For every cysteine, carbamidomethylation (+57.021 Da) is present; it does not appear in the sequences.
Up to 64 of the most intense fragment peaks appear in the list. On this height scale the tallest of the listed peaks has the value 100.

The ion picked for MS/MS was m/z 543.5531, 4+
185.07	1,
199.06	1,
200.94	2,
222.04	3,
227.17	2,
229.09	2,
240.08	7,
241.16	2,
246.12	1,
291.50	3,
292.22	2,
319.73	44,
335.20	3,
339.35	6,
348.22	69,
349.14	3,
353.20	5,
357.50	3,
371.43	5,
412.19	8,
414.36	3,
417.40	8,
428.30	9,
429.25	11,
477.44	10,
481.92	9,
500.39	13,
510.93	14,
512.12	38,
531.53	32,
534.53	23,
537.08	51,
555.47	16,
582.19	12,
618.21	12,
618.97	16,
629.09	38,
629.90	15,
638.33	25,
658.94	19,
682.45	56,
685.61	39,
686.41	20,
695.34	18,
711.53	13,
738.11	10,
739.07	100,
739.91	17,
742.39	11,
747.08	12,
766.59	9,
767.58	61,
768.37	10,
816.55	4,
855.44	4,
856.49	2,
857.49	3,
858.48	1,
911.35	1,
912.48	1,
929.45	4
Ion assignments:
* 412.19 = y3 +NLR[Label:13C(6)15N(4)]
* 638.33 = y5 +PE
* 319.73 = y5²⁺
* 695.34 = y6 +G
* 348.22 = y6²⁺
* 658.94 = y12²⁺
* 477.44 = y13³⁺ +I
* 629.09 = b5
* 742.39 = b6 +I
* 855.44 = b7 +I
* 428.30 = b7²⁺
* 682.45 = b12²⁺
* 739.07 = b13²⁺ +I
* 767.58 = b14²⁺ +G
* 512.12 = b14³⁺
* 629.90 = b5 M+1
* 856.49 = b7 M+1
First choice: YK[Label:13C(6)15N(2)]ITDIIGK[Label:13C(6)15N(2)]EEGIGPENLR[Label:13C(6)15N(4)], 99%
Explained intensity: 56%
Backbone bonds with an ion: 7 of 18
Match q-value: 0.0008
Source protein: Acetyl-CoA carboxylase 1 (ACACA, Q13085)
Position in protein: 1780-1798
Taxon: Homo sapiens
Measured neutral mass: 2170.183 Da

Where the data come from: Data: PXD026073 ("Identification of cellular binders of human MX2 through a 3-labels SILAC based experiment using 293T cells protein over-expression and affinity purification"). Sampled organism(s): Homo sapiens. Recorded for this sample: strain: 293T; material: cell lysate; extract: streptavidin affinity purification. The enzyme used for digestion was trypsin. The peptides were measured on LTQ Orbitrap Velos. Fragment tolerance: 0.5 m/z.